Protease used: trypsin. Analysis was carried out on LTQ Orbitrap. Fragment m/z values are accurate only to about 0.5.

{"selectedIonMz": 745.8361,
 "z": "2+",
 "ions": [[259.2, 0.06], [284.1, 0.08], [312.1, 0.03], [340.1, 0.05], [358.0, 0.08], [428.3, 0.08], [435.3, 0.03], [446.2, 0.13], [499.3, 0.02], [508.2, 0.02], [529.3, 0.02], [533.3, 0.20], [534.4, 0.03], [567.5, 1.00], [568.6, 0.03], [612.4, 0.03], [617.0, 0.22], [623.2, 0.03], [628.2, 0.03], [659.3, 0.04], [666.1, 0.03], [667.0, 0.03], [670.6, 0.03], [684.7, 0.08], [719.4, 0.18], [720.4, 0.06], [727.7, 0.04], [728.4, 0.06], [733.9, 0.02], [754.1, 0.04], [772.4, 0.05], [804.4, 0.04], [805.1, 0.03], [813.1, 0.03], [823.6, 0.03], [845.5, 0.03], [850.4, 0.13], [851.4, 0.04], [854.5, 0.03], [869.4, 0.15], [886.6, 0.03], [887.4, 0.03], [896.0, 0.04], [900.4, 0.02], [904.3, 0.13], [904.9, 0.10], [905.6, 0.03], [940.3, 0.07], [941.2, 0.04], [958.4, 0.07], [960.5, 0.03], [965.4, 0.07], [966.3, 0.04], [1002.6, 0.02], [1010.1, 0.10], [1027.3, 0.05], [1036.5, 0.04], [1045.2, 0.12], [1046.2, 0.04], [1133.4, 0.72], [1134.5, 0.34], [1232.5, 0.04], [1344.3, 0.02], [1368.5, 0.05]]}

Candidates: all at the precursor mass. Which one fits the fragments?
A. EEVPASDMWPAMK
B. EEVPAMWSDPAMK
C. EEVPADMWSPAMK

C. Matched b and y ions stand at 12 for A, 11 for B and 16 for C.

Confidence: confident
Assigned peaks:
446.2 → y4
533.3 → y5
719.4 → y6
850.4 → y7
965.4 → y8
1036.5 → y9
1133.4 → y10
567.5 → y10²⁺
1232.5 → y11
617.0 → y11²⁺
259.2 → b2
358.0 → b3
772.4 → b7
958.4 → b8
1045.2 → b9
428.3 → y4-H2O
340.1 → b3-H2O
508.2 → b5-H2O
623.2 → b6-H2O
940.3 → b8-H2O
1027.3 → b9-H2O
534.4 → y5 isotope
720.4 → y6 isotope
851.4 → y7 isotope
941.2 → b8-H2O isotope
966.3 → y8 isotope
1046.2 → b9 isotope
1134.5 → y10 isotope